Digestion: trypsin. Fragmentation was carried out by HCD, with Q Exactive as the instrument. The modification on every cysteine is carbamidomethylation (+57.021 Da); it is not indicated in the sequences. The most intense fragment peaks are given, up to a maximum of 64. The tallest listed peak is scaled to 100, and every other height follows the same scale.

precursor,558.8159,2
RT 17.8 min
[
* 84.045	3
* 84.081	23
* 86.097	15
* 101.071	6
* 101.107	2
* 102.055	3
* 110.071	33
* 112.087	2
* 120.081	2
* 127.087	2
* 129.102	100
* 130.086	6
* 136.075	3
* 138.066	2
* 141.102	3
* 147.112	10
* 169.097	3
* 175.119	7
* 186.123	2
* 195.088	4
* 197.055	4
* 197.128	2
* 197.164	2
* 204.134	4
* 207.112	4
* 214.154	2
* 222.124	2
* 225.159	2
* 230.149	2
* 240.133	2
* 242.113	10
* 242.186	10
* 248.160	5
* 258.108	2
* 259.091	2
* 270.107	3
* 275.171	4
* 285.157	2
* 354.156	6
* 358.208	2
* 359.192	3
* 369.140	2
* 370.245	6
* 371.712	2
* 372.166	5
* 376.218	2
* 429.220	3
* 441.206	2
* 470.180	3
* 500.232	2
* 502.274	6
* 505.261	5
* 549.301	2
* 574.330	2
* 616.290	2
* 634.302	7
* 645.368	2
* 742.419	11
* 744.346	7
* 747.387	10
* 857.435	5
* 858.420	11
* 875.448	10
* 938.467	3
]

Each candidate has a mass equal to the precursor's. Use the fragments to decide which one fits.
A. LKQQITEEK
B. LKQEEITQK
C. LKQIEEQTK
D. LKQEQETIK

Result: C, LKQIEEQTK.

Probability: 0.99
Marked peaks:
y1 147.112
y2 248.160
y3 376.218
y4 505.261
y5 634.302
y6 747.387
y7 875.448
y8^2 502.274
b2 242.186
b3 370.245
y1-H2O 129.102
y1-NH3 130.086
y2-H2O 230.149
y3-H2O 358.208
y3-NH3 359.192
y5-H2O 616.290
y7-H2O 857.435
y7-NH3 858.420
y7-H2O^2 429.220
b2-NH3 225.159
int QIEE 500.232
Imm-E-H2O 84.045
Imm-K-NH3 84.081
Imm-L/I 86.097
Imm-Q 101.071
Imm-K 101.107
Imm-E 102.055